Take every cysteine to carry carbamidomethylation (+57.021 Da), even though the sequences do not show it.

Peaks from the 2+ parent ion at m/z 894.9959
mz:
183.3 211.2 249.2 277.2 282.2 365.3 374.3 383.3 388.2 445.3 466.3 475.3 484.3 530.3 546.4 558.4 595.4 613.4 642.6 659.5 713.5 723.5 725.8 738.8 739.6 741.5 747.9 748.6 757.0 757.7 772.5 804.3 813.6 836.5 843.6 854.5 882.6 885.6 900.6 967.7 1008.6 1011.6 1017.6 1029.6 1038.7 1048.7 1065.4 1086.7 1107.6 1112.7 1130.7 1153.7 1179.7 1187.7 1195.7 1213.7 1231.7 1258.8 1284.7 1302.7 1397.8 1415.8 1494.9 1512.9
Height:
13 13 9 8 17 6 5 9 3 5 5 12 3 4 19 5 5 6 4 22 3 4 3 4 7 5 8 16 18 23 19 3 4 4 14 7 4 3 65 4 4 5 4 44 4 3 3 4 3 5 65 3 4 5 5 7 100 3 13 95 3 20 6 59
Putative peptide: YLPLATTEGALLASVNR (99%)
Molecular formula: C80H133N21O25
Calculated mass: 1787.9781 Da
Precursor mass error: -0.5 ppm
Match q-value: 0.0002
Matched peaks: 388.2 y3+, 475.3 y4+, 546.4 y5+, 772.5 y7+, 843.6 y8+, 900.6 y9+, 1029.6 y10+, 1130.7 y11+, 1231.7 y12+, 1302.7 y13+, 1415.8 y14+, 1512.9 y15+, 757.0 y15++, 813.6 y16++, 277.2 b2+, 374.3 b3+, 558.4 b5+, 1017.6 b10+, 882.6 y9-H2O+, 1011.6 y10-H2O+, 1213.7 y12-H2O+, 1284.7 y13-H2O+, 1397.8 y14-H2O+, 1494.9 y15-H2O+, 747.9 y15-H2O++, 249.2 a2+, 530.3 a5+, 659.5 y6+ or b6+

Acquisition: Conditions of this sample: run type: fraction series; organism: Candidatus Nanohaloarchaeum antarcticus with Halorubrum lacusprofundi (enrichment co-culture); material: cells (whole cell protein extract); extract: SDS-PAGE gel slice, in-gel trypsin digest; fraction: gel slice below 52 kDa. The peptides result from digestion with trypsin. The instrument used was Orbitrap Fusion Lumos. Fragment masses are of low resolution, good to about 0.5 m/z.